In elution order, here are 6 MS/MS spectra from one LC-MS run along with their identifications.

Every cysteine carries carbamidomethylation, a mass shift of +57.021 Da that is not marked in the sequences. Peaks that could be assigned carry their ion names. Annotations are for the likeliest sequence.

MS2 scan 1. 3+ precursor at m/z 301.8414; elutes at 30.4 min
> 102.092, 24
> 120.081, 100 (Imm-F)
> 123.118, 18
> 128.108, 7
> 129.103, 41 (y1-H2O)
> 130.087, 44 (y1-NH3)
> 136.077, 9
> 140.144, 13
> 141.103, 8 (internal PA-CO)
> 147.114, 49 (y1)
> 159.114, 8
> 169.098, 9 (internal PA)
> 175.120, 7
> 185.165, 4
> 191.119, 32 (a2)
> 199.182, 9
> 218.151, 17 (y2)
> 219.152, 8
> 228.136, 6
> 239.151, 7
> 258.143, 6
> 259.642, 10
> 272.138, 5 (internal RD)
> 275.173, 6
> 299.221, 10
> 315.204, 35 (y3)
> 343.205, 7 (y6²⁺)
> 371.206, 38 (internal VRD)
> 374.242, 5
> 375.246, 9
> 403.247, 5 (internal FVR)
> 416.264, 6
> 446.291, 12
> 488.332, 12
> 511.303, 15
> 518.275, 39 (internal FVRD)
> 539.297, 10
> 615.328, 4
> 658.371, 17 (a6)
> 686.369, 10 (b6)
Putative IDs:
1) AFVRDPAK - high

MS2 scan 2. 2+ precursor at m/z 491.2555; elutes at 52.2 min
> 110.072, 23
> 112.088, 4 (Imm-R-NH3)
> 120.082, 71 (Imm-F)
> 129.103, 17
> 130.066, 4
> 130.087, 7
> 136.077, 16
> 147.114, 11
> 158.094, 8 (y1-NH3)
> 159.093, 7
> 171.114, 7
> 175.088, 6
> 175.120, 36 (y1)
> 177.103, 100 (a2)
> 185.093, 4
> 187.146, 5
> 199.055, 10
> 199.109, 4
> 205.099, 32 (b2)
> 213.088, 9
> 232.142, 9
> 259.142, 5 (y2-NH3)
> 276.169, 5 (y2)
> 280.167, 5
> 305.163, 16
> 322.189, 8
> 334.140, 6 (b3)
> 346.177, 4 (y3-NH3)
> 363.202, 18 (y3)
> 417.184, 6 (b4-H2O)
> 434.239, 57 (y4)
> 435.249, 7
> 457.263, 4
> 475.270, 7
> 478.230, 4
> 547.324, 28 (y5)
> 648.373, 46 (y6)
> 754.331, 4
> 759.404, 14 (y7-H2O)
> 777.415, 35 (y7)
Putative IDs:
1) GFETIASTR - high

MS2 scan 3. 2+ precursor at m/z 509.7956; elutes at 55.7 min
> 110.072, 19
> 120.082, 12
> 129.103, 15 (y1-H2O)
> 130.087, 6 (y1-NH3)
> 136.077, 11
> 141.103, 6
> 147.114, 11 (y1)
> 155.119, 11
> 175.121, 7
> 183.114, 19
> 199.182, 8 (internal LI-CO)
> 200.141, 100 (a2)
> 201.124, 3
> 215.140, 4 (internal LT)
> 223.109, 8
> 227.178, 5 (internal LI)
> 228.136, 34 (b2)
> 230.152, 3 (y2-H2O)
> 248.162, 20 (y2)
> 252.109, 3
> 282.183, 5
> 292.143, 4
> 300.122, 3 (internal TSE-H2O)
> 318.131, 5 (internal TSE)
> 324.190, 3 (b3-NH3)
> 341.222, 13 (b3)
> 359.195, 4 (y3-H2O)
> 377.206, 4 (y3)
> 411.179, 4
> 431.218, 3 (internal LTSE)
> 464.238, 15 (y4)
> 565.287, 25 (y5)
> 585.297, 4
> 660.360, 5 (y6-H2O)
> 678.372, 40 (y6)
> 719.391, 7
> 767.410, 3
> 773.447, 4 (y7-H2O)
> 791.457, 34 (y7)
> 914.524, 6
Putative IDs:
1) NLILTSETK - high

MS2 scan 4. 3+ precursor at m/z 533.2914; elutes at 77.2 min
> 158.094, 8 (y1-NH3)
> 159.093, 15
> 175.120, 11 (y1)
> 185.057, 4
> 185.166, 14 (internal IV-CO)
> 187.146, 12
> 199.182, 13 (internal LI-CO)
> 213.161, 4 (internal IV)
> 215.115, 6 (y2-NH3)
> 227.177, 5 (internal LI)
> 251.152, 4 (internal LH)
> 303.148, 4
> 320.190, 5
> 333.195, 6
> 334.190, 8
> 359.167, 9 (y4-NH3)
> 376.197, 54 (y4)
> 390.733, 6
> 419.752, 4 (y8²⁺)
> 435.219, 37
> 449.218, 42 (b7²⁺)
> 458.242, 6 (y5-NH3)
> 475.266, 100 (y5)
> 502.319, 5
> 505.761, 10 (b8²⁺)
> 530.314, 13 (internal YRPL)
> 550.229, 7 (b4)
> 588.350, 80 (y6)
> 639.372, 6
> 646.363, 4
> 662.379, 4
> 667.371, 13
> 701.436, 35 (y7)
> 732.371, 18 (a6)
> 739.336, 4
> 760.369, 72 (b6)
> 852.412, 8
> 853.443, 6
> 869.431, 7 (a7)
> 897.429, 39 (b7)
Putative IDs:
1) DDYRPLHLIVGSGR - high

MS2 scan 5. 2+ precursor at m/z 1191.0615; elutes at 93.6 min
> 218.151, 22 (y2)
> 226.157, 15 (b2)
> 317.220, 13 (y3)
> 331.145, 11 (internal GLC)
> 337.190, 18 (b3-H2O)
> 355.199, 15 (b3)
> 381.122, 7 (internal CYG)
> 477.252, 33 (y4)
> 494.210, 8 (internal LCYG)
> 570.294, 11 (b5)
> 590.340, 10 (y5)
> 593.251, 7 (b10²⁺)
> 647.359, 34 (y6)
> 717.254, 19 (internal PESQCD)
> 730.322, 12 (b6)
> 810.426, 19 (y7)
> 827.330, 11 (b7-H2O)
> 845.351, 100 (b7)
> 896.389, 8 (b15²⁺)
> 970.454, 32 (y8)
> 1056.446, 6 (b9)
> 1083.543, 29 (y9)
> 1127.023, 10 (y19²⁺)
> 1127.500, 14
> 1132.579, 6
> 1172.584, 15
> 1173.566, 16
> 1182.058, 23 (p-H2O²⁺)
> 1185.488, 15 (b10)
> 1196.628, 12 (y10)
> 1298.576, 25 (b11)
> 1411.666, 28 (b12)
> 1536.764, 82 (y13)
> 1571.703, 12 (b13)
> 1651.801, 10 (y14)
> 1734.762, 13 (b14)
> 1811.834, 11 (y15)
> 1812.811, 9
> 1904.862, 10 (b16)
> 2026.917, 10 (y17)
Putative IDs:
1) KPESQCDPNEILCYGLCVAK - high

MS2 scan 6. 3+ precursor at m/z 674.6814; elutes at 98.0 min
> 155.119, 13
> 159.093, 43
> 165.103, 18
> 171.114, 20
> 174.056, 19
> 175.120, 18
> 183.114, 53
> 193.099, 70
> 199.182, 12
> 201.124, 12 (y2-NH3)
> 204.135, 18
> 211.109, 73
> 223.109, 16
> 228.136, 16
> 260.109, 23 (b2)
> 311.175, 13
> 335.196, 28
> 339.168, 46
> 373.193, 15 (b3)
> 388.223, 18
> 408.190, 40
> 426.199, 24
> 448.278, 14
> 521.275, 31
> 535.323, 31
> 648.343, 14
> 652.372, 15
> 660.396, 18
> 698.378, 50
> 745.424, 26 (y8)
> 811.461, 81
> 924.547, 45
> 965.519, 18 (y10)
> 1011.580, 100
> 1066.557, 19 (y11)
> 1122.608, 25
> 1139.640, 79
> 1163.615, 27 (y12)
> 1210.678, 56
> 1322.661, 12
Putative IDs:
1) VCLLGCGVPTGYGAALNTAK - fairly high

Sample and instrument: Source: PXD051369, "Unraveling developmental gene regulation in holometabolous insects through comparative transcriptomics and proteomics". The sample material stems from Bombyx mori. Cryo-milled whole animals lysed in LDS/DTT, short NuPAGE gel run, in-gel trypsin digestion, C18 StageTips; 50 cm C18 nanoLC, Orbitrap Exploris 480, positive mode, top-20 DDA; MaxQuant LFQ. Sample conditions: material: whole animal; time: egg, freshly laid (white); stage: egg. For digestion, trypsin was used. Recorded with HCD fragmentation (instrument: Orbitrap Exploris 480).